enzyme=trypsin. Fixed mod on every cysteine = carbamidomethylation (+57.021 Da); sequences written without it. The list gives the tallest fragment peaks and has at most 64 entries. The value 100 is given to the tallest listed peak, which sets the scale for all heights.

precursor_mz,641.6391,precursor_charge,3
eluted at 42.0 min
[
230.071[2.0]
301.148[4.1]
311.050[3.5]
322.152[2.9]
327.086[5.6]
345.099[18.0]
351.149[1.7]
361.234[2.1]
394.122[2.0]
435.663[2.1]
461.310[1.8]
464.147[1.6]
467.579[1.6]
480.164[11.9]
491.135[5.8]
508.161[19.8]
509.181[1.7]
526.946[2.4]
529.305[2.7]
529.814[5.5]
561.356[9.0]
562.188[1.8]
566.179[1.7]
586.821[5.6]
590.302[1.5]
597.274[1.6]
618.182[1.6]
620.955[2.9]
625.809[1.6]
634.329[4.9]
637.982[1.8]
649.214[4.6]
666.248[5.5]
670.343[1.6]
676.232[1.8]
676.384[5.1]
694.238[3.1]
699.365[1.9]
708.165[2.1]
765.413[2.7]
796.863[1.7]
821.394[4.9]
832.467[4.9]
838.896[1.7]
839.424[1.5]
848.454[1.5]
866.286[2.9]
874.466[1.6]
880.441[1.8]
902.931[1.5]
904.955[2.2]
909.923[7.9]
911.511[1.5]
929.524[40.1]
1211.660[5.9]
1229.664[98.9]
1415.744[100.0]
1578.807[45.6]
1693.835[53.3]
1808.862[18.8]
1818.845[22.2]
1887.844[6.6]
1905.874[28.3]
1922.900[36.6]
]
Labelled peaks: 561.36 -> y5, 676.38 -> y6, 832.47 -> y8, 929.52 -> y9, 529.31 -> y10^2+, 586.82 -> y11^2+, 1229.66 -> y12, 1415.74 -> y13, 1578.81 -> y14, 1693.84 -> y15, 1808.86 -> y16, 230.07 -> b2, 345.10 -> b3, 508.16 -> b4, 694.24 -> b5, 866.29 -> b7, 911.51 -> y9-H2O, 1211.66 -> y12-H2O, 699.37 -> y13-H2O^2+, 838.90 -> y15-NH3^2+, 327.09 -> b3-H2O, 491.14 -> b4-NH3, 676.23 -> b5-H2O, 666.25 -> a5, 1922.90 -> prec, 301.15 -> int GDK, 394.12 -> int DDY
Candidate sequences:
1. NDDYWGDKPGVDTVTIK [0.99]
PTMs: none
Monoisotopic mass: 1921.9058 Da
Precursor error: -5.4 ppm
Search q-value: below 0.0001
Order not fixed by the main ion series: G10-V11, T13-K17